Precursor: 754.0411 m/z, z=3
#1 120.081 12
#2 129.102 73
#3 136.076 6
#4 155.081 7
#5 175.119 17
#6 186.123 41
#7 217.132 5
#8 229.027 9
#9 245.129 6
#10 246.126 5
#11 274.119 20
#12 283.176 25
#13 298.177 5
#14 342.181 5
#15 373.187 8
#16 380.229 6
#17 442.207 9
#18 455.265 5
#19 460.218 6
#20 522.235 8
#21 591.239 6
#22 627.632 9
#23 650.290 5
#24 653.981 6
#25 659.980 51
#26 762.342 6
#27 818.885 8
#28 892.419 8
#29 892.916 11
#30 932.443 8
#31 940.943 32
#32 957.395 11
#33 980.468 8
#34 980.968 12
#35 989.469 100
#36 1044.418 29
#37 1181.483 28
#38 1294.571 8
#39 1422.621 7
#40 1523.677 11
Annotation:
ion	m/z
y(1) +R	175.12
y(4) +TMD	522.24
y(5) +Q	650.29
y(7) +C(cam)F	957.40
y(8) +S	1044.42
y(9) +H	1181.48
y(9)++	591.24
y(10) +L	1294.57
y(11) +Q	1422.62
y(12) +T	1523.68
y(12)++	762.34
y(13)++ +L	818.89
y(14)++ +F	892.42
y(15)++ +P	940.94
y(16)++ +P	989.47
y(16)+++	659.98
b(2) +PG	155.08
b(3) +K	283.18
b(4) +P	380.23
y(15)-NH3++	932.44
y(16)-H2O++	980.47
y(16)-NH3++	980.97
GK internal	186.12
PF-CO internal	217.13
PF internal	245.13
PPF internal	342.18
PPFL internal	455.27
immonium F	120.08
y(14)++ iso1	892.92
Candidate: PGKPPFLTQLHSC(cam)FQTMDR
Conf.: fairly high
Theoretical neutral mass: 2259.0929 Da | Error: +3.8 ppm | Share of listed intensity explained: 76% | Cleavages seen: 14 of 18 | Source protein: Protein kinase C beta type (PRKCB, P05771) | Specificity: one end was not made by the enzyme

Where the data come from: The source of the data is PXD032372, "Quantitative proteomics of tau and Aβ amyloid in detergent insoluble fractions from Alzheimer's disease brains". The sample was obtained from Homo sapiens. Sample details: material: frontal cortex; clinical group: Alzheimer's disease. Enzymatic digestion was performed using trypsin. The instrument in this experiment was Orbitrap Eclipse; ions were fragmented by HCD.